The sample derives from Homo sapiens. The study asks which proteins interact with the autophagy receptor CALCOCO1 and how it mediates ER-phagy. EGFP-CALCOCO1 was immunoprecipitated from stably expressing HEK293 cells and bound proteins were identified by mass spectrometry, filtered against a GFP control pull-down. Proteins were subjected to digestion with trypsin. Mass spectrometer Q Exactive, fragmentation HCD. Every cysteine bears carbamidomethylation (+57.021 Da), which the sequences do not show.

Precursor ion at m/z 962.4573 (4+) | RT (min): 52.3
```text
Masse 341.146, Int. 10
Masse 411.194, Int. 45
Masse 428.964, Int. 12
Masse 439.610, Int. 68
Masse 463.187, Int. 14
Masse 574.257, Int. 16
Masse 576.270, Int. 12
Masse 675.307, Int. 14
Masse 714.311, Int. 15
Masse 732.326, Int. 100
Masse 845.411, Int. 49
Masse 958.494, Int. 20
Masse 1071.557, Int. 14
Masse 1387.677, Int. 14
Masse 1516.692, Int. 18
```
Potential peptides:
* AFEDLETDDFTTATGHINLPENSQELLLGTYM(+31.99)TK (0.35)
* something unlisted (0.65)
Precursor neutral mass: 3845.800 Da
Annotation: int(PEN) (341.146) | y3 (411.194) | b4 (463.187) | y4 (574.257) | b5 (576.270) | y5 (675.307) | y6-H2O (714.311) | y6 (732.326) | y7 (845.411) | y8 (958.494)